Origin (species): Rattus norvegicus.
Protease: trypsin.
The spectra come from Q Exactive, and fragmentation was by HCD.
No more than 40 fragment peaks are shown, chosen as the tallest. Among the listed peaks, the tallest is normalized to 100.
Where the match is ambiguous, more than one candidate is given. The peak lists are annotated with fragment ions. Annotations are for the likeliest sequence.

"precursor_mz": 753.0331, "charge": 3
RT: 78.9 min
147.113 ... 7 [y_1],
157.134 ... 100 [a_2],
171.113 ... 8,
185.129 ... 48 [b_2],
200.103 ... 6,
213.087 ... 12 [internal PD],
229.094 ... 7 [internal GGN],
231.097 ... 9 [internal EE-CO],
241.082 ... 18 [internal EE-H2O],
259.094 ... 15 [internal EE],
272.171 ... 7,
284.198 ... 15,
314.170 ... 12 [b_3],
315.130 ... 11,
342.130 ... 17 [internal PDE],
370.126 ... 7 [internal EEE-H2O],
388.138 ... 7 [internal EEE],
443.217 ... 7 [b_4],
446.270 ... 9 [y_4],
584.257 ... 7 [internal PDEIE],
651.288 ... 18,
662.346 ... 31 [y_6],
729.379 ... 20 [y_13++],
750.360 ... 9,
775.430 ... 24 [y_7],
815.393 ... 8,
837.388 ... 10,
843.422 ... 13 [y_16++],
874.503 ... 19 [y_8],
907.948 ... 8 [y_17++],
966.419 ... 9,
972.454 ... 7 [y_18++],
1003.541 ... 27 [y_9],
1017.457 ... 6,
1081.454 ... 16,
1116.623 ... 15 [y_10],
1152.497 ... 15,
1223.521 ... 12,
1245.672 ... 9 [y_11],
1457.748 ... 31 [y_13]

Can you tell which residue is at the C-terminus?
K = lysine.

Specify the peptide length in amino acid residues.
21 residues in total.

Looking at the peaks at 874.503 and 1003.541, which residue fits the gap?
A difference of 129.038 is observed; it matches glutamate (E), residue mass 129.043.

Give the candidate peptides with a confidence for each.
AIEEEGGNPDEIEVISEGNKK
Estimated probability: 99%
Probably mixed in: GILAADESVGTM[Oxidation]GNR, charge 2, m/z 753.86; its peaks: 171.113 [b_2]; 284.198 [b_3]; 651.288 [y_6]; 750.360 [y_7]; 837.388 [y_8]; 1081.454 [y_10]; 1152.497 [y_11]